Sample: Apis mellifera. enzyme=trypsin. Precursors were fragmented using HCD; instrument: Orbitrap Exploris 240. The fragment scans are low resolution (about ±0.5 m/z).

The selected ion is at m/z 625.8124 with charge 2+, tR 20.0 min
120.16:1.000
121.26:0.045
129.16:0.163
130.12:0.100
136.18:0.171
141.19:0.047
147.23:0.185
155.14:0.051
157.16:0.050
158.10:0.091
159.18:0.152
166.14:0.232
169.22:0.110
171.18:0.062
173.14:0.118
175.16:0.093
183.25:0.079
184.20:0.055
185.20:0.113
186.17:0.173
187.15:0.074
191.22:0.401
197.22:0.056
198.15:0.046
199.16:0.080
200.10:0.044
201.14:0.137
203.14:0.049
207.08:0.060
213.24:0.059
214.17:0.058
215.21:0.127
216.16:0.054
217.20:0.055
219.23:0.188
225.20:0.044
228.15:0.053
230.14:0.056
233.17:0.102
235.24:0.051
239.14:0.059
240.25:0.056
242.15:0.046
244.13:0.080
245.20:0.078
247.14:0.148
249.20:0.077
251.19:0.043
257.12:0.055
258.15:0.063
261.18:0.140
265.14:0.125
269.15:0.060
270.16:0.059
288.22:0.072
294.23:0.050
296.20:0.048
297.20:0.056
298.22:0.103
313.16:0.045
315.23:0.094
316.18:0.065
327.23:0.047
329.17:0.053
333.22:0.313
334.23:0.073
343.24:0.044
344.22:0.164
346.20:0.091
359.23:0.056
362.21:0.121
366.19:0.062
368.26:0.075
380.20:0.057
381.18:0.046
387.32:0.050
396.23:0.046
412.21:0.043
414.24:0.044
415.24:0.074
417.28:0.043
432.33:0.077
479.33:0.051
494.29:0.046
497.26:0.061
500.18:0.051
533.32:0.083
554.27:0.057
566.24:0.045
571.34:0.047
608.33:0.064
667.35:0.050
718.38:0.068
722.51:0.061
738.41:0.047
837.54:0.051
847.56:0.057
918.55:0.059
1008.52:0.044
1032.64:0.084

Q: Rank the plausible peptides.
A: FANAENATVWK, probability 99%

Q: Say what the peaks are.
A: 191.22 a2, 333.22 y2 or b3, 219.23 b2, 147.23 y1, 129.16 y1-H2O, 159.18 W immonium, 201.14 b2-H2O, 315.23 b3-H2O or y2-H2O, 1032.64 y9, 533.32 y4 or b5, 432.33 y3, 847.56 y7, 387.32 b4-NH3

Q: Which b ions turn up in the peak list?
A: b2.

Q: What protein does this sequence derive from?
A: Ran-specific GTPase-activating protein isoform X1 (412315, A0A7M7R5X1), residues 149 to 159.

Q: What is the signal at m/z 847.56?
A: m/z 847.56 is identified as y7, representing the last 7 residues (ENATVWK), charge 1+.